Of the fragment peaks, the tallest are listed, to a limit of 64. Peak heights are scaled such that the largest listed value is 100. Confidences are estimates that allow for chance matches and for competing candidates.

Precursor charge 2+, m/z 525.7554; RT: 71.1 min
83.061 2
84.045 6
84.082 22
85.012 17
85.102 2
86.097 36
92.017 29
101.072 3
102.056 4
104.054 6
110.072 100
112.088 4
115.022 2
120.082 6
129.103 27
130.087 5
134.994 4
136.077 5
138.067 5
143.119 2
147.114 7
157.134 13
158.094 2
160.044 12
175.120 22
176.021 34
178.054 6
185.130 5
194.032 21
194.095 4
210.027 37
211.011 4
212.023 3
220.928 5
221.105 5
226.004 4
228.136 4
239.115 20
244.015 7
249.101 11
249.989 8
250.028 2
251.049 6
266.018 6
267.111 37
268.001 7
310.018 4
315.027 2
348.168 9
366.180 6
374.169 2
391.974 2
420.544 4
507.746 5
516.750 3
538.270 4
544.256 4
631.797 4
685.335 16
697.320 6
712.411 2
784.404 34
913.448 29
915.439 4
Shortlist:
* HEVFFSER (confidence 0.99)
Modified residues: none
Theoretical neutral mass: 1049.4930 Da
Share of listed intensity explained: 44%
Bond coverage: 5 of 7
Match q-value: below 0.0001
Precursor neutral mass: 1049.496 Da
Matched peaks:
83.061 2 unknown
84.045 6 immonium E-H2O
84.082 22 unknown
85.012 17 unknown
85.102 2 unknown
86.097 36 unknown
92.017 29 unknown
101.072 3 unknown
102.056 4 immonium E
104.054 6 unknown
110.072 100 immonium H
112.088 4 immonium R-NH3
115.022 2 unknown
120.082 6 immonium F
129.103 27 unknown
130.087 5 unknown
134.994 4 unknown
136.077 5 unknown
138.067 5 unknown
143.119 2 unknown
147.114 7 unknown
157.134 13 unknown
158.094 2 y1-NH3
160.044 12 unknown
175.120 22 y1
176.021 34 unknown
178.054 6 unknown
185.130 5 unknown
194.032 21 unknown
194.095 4 unknown
210.027 37 unknown
211.011 4 unknown
212.023 3 unknown
220.928 5 unknown
221.105 5 unknown
226.004 4 unknown
228.136 4 unknown
239.115 20 a2
244.015 7 unknown
249.101 11 b2-H2O
249.989 8 unknown
250.028 2 unknown
251.049 6 unknown
266.018 6 unknown
267.111 37 b2
268.001 7 unknown
310.018 4 unknown
315.027 2 unknown
348.168 9 b3-H2O
366.180 6 b3
374.169 2 y3-NH3
391.974 2 unknown
420.544 4 unknown
507.746 5 unknown
516.750 3 precursor-H2O^2
538.270 4 y4
544.256 4 unknown
631.797 4 unknown
685.335 16 y5
697.320 6 unknown
712.411 2 unknown
784.404 34 y6
913.448 29 y7
915.439 4 unknown

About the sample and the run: For digestion, trypsin was used. Data were collected on Q Exactive.